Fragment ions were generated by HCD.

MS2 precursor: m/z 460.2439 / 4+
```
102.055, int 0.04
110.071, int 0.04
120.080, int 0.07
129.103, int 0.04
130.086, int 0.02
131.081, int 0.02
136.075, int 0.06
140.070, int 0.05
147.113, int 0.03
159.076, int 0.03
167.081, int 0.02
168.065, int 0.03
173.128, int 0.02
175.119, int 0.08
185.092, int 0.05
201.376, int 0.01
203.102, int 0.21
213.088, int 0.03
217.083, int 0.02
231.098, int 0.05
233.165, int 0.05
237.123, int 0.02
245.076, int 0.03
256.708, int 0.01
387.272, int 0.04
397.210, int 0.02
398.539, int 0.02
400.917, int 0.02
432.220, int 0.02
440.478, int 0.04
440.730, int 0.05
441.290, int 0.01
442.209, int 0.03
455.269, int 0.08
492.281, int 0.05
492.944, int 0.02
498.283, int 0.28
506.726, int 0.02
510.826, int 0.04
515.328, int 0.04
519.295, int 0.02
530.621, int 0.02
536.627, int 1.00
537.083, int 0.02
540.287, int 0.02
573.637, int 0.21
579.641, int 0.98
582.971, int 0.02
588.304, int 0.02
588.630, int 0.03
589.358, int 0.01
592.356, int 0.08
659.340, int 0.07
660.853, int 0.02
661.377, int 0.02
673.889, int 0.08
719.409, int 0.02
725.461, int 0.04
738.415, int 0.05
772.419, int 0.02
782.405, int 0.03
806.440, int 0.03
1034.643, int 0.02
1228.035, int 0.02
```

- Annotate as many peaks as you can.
  102.055,imm. E
136.075,imm. Y
175.119,y(1)
203.102,a(2)
213.088,b(2)-H2O
217.083,internal-ED-CO
231.098,b(2)
245.076,internal-ED
387.272,y(3)
400.917,y(9)+++
441.290,y(7)++
455.269,y(10)+++
498.283,y(11)+++
510.826,y(8)-NH3++
515.328,y(4)
536.627,y(12)+++
579.641,y(13)+++
592.356,y(9)-NH3++
673.889,y(10)-NH3++
725.461,y(6)
738.415,y(11)-NH3++

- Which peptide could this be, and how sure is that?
  TEDEYYRRPLQVLR (prob. 99%)

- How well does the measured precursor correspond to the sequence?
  -1.0 ppm, based on a calculated m/z of 460.2443.

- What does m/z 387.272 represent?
  Assignment for m/z 387.272: y(3), i.e. the last 3 residues (VLR), charge 1+.